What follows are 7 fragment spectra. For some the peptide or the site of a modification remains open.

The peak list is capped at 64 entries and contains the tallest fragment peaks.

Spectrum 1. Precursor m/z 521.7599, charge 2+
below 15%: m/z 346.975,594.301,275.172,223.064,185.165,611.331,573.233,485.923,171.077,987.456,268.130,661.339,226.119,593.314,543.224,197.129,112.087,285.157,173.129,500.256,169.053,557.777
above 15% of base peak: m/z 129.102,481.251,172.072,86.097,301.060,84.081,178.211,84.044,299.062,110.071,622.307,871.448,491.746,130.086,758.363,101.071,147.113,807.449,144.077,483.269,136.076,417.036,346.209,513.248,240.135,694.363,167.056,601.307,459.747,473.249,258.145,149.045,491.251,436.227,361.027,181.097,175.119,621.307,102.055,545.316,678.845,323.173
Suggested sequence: [Acetyl]-QIM[Oxidation]QHAQK picked at isotope +1
P(correct): 90%
Other candidates: none close
Modifications: acetylation on the N-terminus and oxidation on M3; Neutral mass: 1041.505 Da (M+1 peak)
Assignments: imm Q-NH3 = 84.04, imm K-NH3 = 84.08, imm L/I = 86.10, imm Q = 101.07, imm H = 110.07, y1-H2O = 129.10, y1-NH3 = 130.09, y1 = 147.11, b1 = 171.08, y2-NH3 = 258.15, y2 = 275.17, y3 = 346.21, y7(2+) = 436.23, y4 = 483.27, y5-NH3 = 594.30, y5 = 611.33, y6-CH4SO = 694.36, y6 = 758.36, y7-CH4SO = 807.45, y7 = 871.45

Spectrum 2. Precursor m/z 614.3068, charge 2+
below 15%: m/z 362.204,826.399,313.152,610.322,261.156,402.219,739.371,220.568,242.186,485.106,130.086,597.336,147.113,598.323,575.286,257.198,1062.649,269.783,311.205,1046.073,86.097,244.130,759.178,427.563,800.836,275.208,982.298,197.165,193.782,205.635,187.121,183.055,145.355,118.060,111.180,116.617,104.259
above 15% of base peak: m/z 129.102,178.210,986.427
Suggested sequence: unidentified
Neutral mass: 1226.599 Da

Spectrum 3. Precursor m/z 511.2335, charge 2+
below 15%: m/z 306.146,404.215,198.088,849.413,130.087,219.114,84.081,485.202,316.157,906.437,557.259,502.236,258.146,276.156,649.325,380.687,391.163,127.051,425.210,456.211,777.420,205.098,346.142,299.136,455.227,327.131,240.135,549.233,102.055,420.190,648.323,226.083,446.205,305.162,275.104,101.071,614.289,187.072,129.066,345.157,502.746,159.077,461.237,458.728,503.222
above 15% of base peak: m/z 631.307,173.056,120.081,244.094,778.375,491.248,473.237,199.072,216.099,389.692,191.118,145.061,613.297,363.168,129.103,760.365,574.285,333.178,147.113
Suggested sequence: DQAGQVM[Oxidation]EK
P(correct): 99%
Other candidates: none close
Modifications: oxidation on M7; Precursor mass error: -2.1 ppm; Neutral mass: 1020.452 Da
Assignments: imm K-NH3 = 84.08, imm Q = 101.07, imm E = 102.06, y1-H2O = 129.10, y1-NH3 = 130.09, y1 = 147.11, a2 = 216.10, b2-H2O = 226.08, b2 = 244.09, y2-H2O = 258.15, y2 = 276.16, y7-H2O(2+) = 380.69, y7(2+) = 389.69, prec-H2O(2+) = 502.24, prec-H2O(2+) M+1 = 502.75, y7-H2O = 760.37, y7 = 778.38, y8 = 906.44

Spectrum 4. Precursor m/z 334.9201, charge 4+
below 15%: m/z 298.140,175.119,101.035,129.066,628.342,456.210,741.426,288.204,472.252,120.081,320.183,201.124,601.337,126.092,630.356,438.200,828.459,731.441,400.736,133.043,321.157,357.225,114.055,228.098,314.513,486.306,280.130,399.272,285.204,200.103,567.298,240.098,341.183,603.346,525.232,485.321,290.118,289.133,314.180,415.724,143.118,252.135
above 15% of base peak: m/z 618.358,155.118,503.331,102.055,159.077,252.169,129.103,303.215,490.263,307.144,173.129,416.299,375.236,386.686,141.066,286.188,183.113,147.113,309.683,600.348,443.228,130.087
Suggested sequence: [Acetyl]-DRGM[Oxidation]SIDSIRK picked at isotope +1
P(correct): 90%
Other candidates: none close
Modifications: acetylation on the N-terminus and oxidation on M4; Neutral mass: 1335.651 Da (M+1 peak)
Assignments: y1-H2O = 129.10, y1-NH3 = 130.09, y1 = 147.11, y4(2+) = 252.17, y2-H2O = 285.20, y2-NH3 = 286.19, y2 = 303.22, y5(2+) = 309.68, internal SIR = 357.23, y3-NH3 = 399.27, y7-H2O(2+) = 400.74, y3 = 416.30, internal DSIR = 472.25, y4-H2O = 485.32, y4-NH3 = 486.31, y4 = 503.33, y5-H2O = 600.35, y5-NH3 = 601.34, y5 = 618.36, y6 = 731.44

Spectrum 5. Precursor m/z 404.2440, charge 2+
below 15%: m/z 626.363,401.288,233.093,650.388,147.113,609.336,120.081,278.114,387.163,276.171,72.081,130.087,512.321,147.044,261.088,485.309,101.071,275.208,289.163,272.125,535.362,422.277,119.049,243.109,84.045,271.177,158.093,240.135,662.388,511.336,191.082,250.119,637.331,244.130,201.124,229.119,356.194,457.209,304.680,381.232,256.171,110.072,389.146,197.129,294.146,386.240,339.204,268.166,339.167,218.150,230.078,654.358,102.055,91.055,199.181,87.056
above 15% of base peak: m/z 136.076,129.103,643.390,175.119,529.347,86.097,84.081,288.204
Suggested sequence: none found
Neutral mass: 806.473 Da

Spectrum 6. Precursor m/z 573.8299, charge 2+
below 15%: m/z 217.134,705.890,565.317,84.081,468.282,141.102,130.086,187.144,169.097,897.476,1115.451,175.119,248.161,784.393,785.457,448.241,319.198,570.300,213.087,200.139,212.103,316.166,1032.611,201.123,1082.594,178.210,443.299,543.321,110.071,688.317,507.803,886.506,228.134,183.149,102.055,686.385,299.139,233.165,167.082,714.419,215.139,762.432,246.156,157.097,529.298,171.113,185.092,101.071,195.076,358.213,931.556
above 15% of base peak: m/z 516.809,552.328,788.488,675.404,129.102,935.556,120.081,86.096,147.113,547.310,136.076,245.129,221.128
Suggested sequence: [Acetyl]-APFIKVEATK picked at isotope +1
P(correct): 90%
Other candidates: none close
Modifications: acetylation on the N-terminus; Neutral mass: 1145.645 Da (M+1 peak)
Assignments: imm K-NH3 = 84.08, imm L/I = 86.10, imm E = 102.06, imm F = 120.08, y1-H2O = 129.10, y1-NH3 = 130.09, y1 = 147.11, internal PF-CO = 217.13, internal PF = 245.13, y2 = 248.16, y3 = 319.20, internal PFI = 358.21, y4 = 448.24, y8(2+) = 468.28, y9-H2O(2+) = 507.80, y9(2+) = 516.81, y5-H2O = 529.30, y5 = 547.31, y6 = 675.40, internal PFIKVE = 714.42, y7 = 788.49, y8 = 935.56, y9 = 1032.61

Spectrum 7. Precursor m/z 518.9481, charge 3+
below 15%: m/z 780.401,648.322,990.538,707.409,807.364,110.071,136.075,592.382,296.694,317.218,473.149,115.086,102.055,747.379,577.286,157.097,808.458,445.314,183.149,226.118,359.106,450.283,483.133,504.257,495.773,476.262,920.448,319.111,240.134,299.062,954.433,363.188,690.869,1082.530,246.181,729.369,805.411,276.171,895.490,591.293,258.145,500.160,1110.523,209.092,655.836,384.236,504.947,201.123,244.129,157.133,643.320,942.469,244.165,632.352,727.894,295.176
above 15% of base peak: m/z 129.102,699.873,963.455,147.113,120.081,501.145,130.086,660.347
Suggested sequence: [Acetyl]-IARFESTDFKAVK picked at isotope +1
P(correct): 99%
Other candidates: none close
Modifications: acetylation on the N-terminus; Neutral mass: 1553.822 Da (M+1 peak)
Assignments: imm E = 102.06, imm F = 120.08, y1-H2O = 129.10, y1-NH3 = 130.09, y1 = 147.11, y2 = 246.18, y5(2+) = 296.69, y3 = 317.22, y4 = 445.31, y9-NH3(2+) = 504.26, y5 = 592.38, y11-NH3(2+) = 655.84, y12-H2O(2+) = 690.87, y12(2+) = 699.87, y6 = 707.41, y7 = 808.46, y8 = 895.49

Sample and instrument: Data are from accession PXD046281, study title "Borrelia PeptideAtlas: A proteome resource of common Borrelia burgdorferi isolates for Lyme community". Material from Borreliella burgdorferi was analysed.